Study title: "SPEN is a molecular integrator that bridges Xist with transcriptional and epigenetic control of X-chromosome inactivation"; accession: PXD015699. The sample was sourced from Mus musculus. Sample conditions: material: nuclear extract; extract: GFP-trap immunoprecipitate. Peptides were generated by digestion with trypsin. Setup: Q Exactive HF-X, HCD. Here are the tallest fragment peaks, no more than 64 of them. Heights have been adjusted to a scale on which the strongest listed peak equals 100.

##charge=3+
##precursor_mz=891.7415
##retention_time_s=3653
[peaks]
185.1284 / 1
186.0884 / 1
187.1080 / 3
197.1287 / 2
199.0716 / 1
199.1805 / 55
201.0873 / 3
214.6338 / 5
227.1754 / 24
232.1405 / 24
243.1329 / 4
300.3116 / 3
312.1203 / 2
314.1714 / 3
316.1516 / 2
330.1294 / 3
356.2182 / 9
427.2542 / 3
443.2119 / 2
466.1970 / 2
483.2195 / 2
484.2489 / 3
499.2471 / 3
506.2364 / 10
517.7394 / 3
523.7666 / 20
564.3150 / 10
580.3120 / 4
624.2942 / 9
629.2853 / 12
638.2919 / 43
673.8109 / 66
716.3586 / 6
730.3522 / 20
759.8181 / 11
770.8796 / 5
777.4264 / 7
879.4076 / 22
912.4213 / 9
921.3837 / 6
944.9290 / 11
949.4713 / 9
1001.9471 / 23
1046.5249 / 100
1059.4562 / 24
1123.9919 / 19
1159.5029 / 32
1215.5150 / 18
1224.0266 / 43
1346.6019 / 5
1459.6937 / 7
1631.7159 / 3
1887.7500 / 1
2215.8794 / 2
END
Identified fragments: 199.1805 a2; 201.0873 int(EA); 227.1754 b2; 232.1405 y2; 243.1329 y4-H2O^2; 312.1203 int(EAE-H2O); 314.1714 int(IEA); 330.1294 int(EAE); 356.2182 b3; 427.2542 b4; 443.2119 int(IEAE); 484.2489 y8^2; 770.8796 y13^2; 879.4076 y15^2; 944.9290 y16^2; 1001.9471 y17^2; 1059.4562 y18^2; 1123.9919 y19^2; 1159.5029 y20^2; 1215.5150 y21-NH3^2; 1224.0266 y21^2
Best match: LIEAEDNMNCQMSNITVTYRDGR, probability 90%
Modifications: none
Formula: C108H177N33O40S3
Calculated mass: 2672.1993 Da
Explained intensity: 46%
Cleavages seen: 10 of 22
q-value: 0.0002